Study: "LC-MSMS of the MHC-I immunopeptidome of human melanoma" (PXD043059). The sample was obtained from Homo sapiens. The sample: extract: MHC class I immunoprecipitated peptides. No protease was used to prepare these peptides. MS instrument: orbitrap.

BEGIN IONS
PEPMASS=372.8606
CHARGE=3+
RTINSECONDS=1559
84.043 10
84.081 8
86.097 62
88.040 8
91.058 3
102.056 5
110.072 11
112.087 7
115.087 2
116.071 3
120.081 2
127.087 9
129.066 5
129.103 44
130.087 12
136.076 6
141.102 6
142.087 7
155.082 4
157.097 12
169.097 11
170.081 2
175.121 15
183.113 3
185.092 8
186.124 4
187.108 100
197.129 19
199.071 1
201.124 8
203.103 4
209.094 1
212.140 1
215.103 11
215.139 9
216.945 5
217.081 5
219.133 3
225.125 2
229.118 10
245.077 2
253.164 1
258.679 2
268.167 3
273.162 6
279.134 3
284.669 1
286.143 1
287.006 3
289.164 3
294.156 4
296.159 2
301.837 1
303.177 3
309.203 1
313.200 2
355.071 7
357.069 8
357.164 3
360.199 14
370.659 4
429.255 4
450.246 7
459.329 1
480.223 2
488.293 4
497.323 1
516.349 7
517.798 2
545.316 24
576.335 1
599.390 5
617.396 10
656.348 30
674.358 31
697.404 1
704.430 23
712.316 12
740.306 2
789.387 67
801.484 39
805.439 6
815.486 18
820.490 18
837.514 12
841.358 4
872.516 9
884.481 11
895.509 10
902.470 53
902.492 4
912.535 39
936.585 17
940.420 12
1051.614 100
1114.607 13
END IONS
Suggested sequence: DVIDEGKANR
ID confidence: near certain, 99%
Modifications: none; Calculated mass: 1115.5571 Da; Explained intensity: 41%; Bond coverage: 8 of 9; Neutral mass: 1115.560 Da; Order not fixed by the main ion series: D1-V2
Peak assignments:
84.043	immonium E-H2O
84.081	immonium K-NH3
86.097	immonium L/I
88.040	a1
102.056	immonium E
112.087	immonium R-NH3
175.121	y1
187.108	a2
215.103	b2
273.162	y5²⁺
289.164	y2
360.199	y3
488.293	y4
545.316	y5
656.348	y6-H2O
674.358	y6
789.387	y7
902.470	y8